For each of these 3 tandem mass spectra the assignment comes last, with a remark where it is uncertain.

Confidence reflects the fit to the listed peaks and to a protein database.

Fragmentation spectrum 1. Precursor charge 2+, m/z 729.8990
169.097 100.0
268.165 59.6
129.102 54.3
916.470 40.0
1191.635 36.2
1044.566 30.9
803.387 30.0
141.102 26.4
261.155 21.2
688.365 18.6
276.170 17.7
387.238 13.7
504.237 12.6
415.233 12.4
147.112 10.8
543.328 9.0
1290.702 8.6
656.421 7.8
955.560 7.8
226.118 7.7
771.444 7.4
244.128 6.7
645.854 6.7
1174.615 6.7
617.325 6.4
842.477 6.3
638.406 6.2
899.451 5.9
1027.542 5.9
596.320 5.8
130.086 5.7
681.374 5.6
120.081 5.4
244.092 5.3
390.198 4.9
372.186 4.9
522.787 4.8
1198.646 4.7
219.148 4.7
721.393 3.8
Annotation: 147.112 y1 +K, 261.155 y2 +N, 390.198 y3 +E, 504.237 y4 +N, 617.325 y5 +L, 688.365 y6 +A, 803.387 y7 +D, 916.470 y8 +I, 1044.566 y9 +K, 522.787 y9++, 1191.635 y10 +F, 596.320 y10++, 1290.702 y11 +V, 645.854 y11++, 681.374 y12++ +A, 169.097 b2 +PA, 268.165 b3 +V, 415.233 b4 +F, 543.328 b5 +K, 771.444 b7 +ID, 842.477 b8 +A, 955.560 b9 +L, 1198.646 b11 +NE, 129.102 y1-H2O, 130.086 y1-NH3, 244.128 y2-NH3, 372.186 y3-H2O, 899.451 y8-NH3, 1027.542 y9-NH3, 1174.615 y10-NH3, 638.406 b6-H2O, 141.102 a2, 387.238 a4, 721.393 precursor-NH3++, 244.092 NE internal, 276.170 FK internal, 120.081 F immonium
Peptide: PAVFKIDALNENK (99%)
Source protein: Beta-lactoglobulin (LGB, P02754)
Protein's organism: Bos taurus
Stretches of unproven order: none

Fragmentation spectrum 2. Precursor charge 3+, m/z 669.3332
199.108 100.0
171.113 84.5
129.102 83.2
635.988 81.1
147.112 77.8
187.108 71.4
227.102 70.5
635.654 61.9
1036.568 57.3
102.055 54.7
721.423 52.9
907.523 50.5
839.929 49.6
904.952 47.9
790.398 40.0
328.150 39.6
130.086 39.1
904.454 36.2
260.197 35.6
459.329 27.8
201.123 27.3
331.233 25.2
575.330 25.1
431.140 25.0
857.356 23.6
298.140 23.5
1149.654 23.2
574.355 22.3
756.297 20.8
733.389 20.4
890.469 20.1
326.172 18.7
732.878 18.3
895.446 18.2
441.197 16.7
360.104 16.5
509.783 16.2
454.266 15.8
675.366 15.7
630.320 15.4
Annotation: 147.112 y1 +K, 260.197 y2 +L, 331.233 y3 +A, 459.329 y4 +K, 574.355 y5 +D, 721.423 y6 +F, 907.523 y7 +K(+58.01), 454.266 y7++, 1036.568 y8 +E, 1149.654 y9 +L, 575.330 y9++, 675.366 y11++ +EA, 732.878 y12++ +D, 790.398 y13++ +D, 839.929 y14++ +V, 904.454 y15++ +E, 635.654 y16+++ +P, 199.108 b2 +TP, 328.150 b3 +E, 857.356 b8, 129.102 y1-H2O, 130.086 y1-NH3, 509.783 y8-H2O++, 895.446 y15-H2O++, 171.113 a2, 227.102 PE internal, 326.172 PEV internal, 360.104 DDE internal, 431.140 DDEA internal, 441.197 PEVD internal, 102.055 E immonium, 635.988 y16+++ iso1, 904.952 y15++ iso1
Peptide: TPEVDDEALEK(+58.01)FDKALK (75%)

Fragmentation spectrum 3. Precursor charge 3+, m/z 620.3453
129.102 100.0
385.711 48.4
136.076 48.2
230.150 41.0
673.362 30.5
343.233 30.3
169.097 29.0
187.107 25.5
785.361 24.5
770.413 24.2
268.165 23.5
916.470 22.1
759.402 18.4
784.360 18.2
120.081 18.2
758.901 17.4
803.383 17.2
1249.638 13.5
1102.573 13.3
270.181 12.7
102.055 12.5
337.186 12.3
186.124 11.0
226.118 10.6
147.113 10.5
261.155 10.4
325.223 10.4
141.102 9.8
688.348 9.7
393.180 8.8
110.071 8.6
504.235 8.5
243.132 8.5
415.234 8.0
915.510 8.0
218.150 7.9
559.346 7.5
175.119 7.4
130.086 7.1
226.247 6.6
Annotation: 147.113 y1 +K, 261.155 y2 +N, 504.235 y4 +NE, 803.383 y7 +DAL, 916.470 y8 +I, 1102.573 y9 +K(+58.01), 1249.638 y10 +F, 758.901 y13++ +PAV, 230.150 b2 +TK, 343.233 b3 +I, 129.102 y1-H2O, 130.086 y1-NH3, 325.223 b3-H2O, 268.165 PAV internal, 415.234 PAVF internal, 102.055 E immonium, 120.081 F immonium, 759.402 y13++ iso1
Peptide: TKIPAVFK(+58.01)IDALNENK (75%)

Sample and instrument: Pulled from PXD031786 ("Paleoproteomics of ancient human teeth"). Biological source: Homo sapiens. Recorded for this sample: material: ancient tooth. Protein digestion was performed with trypsin. Measurements were performed with Orbitrap Exploris 480 as the instrument.